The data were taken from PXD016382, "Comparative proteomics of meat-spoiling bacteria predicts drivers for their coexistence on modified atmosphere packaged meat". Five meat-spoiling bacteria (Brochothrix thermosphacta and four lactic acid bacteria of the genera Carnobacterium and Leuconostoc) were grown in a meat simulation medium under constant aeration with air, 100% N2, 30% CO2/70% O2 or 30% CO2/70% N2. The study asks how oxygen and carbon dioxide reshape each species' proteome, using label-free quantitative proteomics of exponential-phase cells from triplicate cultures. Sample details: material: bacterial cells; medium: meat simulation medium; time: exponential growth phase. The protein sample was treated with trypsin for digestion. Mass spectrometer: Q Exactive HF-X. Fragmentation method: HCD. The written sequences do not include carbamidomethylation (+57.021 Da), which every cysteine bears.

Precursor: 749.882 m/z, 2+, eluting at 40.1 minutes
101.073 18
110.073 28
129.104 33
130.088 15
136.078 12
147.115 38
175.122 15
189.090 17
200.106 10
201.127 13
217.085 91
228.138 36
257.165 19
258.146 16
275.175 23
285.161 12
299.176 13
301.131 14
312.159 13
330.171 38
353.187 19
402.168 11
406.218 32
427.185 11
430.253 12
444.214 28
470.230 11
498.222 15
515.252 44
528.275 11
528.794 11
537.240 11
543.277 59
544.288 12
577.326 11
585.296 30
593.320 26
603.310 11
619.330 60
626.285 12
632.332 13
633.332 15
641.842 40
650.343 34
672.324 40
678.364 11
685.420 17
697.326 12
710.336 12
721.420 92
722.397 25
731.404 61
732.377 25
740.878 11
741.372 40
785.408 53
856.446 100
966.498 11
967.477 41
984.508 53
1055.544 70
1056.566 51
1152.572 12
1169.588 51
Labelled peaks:
- 147.115: y1
- 275.175: y2
- 406.218: y3
- 543.277: y4
- 672.324: y5
- 785.408: y6
- 856.446: y7
- 984.508: y8
- 1055.544: y9
- 528.275: y9^2+
- 1169.588: y10
- 585.296: y10^2+
- 641.842: y11^2+
- 217.085: b2
- 330.171: b3
- 444.214: b4
- 515.252: b5
- 129.104: y1-H2O
- 130.088: y1-NH3
- 257.165: y2-H2O
- 258.146: y2-NH3
- 966.498: y8-H2O
- 967.477: y8-NH3
- 1152.572: y10-NH3
- 633.332: y11-NH3^2+
- 312.159: b3-H2O
- 427.185: b4-NH3
- 498.222: b5-NH3
- 626.285: b6-NH3
- 697.326: b7-NH3
- 189.090: a2
- 740.878: p-H2O^2+
- 741.372: p-NH3^2+
- 200.106: internal AQ
- 228.138: internal LN
- 299.176: internal LNA
- 101.073: Imm-Q
- 110.073: Imm-H
Matches:
* TDLNAQALEHMQK 0.99
Modifications: none
Chemical formula: C62H103N19O22S
Intensity explained: 67%
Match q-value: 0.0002
Protein match: Putative tetratricopeptide repeat family protein (YrrB) (BTBSAS_110055, A0A2X0QDH7)
Taxon: Brochothrix thermosphacta
Residues the ladder does not order: T1-D2